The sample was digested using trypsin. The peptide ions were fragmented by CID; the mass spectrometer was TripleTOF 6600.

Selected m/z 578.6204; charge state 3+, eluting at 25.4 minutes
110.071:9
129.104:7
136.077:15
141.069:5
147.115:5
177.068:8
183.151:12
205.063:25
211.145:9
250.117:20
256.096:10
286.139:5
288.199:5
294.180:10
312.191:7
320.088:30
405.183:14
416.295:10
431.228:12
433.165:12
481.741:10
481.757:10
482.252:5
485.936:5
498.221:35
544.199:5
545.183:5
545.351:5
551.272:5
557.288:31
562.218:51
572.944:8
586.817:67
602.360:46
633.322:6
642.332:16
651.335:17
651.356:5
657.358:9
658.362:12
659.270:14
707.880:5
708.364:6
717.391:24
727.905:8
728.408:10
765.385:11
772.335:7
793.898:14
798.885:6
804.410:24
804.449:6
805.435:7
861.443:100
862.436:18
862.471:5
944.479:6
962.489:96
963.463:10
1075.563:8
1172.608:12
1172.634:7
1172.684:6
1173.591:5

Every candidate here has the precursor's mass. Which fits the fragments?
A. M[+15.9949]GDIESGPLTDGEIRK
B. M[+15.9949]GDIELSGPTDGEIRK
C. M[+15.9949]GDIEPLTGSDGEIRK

Option C: M[+15.9949]GDIEPLTGSDGEIRK.

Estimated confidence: secure, 99%
Fragment matches: 147.115 is y1, 416.295 is y3, 545.351 is y4, 602.360 is y5, 717.391 is y6, 804.410 is y7, 861.443 is y8, 431.228 is y8^2, 962.489 is y9, 481.741 is y9^2, 1075.563 is y10, 1172.634 is y11, 586.817 is y11^2, 651.335 is y12^2, 707.880 is y13^2, 765.385 is y14^2, 793.898 is y15^2, 205.063 is b2, 320.088 is b3, 562.218 is b5, 659.270 is b6, 944.479 is y9-18, 642.332 is y12-18^2, 498.221 is b5-64, 544.199 is b5-18, 177.068 is a2, 557.288 is precursor-64^3, 572.944 is precursor-17^3, 183.151 is int(PL-28), 211.145 is int(PL), 286.139 is int(GDI), 294.180 is int(PLT-18), 312.191 is int(PLT)